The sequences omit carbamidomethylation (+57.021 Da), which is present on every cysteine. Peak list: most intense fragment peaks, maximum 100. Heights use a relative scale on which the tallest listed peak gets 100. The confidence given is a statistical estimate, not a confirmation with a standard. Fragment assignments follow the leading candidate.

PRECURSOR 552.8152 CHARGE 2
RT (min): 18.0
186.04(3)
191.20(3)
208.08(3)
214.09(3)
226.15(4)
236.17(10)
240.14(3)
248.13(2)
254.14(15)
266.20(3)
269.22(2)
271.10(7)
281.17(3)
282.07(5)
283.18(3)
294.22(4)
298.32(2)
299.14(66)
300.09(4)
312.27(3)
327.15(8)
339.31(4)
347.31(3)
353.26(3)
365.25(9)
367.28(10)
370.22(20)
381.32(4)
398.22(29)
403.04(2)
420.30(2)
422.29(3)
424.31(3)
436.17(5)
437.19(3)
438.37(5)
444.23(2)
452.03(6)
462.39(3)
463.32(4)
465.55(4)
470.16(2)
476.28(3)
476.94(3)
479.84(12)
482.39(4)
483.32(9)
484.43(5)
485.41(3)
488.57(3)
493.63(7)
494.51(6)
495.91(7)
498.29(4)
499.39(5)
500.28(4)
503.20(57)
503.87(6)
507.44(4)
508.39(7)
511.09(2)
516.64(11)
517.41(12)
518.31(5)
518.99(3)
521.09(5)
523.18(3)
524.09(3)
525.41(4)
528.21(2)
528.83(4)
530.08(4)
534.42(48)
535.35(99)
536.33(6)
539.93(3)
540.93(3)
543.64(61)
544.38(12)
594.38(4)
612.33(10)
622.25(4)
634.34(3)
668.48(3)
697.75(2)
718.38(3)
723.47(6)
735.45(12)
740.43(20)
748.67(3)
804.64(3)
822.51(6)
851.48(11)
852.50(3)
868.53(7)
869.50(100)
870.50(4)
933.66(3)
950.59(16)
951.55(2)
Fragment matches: 370.22 (y3) | 483.32 (y4) | 612.33 (y5) | 740.43 (y6) | 869.50 (y7) | 503.20 (y8 2+) | 236.17 (b2) | 365.25 (b3) | 735.45 (b6) | 822.51 (b7) | 950.59 (b8) | 266.20 (y2-NH3) | 353.26 (y3-NH3) | 851.48 (y7-H2O) | 347.31 (b3-H2O) | 476.28 (b4-NH3) | 718.38 (b6-NH3) | 543.64 (parent-H2O 2+) | 870.50 (y7 13C) | 951.55 (b8 13C)
Putative IDs:
1) VK[+8.0142]EQELSQK[+8.0142], 99%
Mods: a heavy SILAC label on K2 and a heavy SILAC label on K9; Molecular formula: C34[13C]12H81N9[15N]4O17; Cleavages seen: 8 of 8; Source protein: Uncharacterized protein (NWMN_1631, A0A0H3KH29); Species: Staphylococcus aureus; Neutral mass: 1103.616 Da

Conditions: Material from Staphylococcus aureus subsp. aureus str. Newman was analysed. The peptides come from proteins digested with trypsin. Fragmentation method: CID. Fragment tolerance: 0.5 m/z.